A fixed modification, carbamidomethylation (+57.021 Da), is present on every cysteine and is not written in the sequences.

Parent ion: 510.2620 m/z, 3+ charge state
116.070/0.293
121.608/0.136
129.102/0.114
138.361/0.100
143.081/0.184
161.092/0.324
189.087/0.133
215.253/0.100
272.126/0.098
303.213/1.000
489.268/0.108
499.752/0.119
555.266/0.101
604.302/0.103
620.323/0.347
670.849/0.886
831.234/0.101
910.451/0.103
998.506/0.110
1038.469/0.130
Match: STTLQHEKDADKR
Estimated probability: 99%
Formula: C62H105N21O24
Theoretical neutral mass: 1527.7641 Da
Mass error: +0.0 ppm
Intensity explained: 70%
Species: Nasonia vitripennis
Precursor neutral mass: 1527.764 Da
Residues the ladder does not order: S1-T2, L4-Q5, H6-K8, D9-D11, K12-R13
Fragment ions:
303.213: y2
604.302: y5
998.506: y8
499.752: y8^2+
620.323: y10^2+
670.849: y11^2+
189.087: b2
555.266: y9-NH3^2+
272.126: b3-H2O
161.092: a2

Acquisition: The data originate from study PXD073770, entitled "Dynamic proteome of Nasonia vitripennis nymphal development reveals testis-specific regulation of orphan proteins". The sample derives from Nasonia vitripennis. Proteins were subjected to digestion with trypsin. MS used: Q Exactive HF.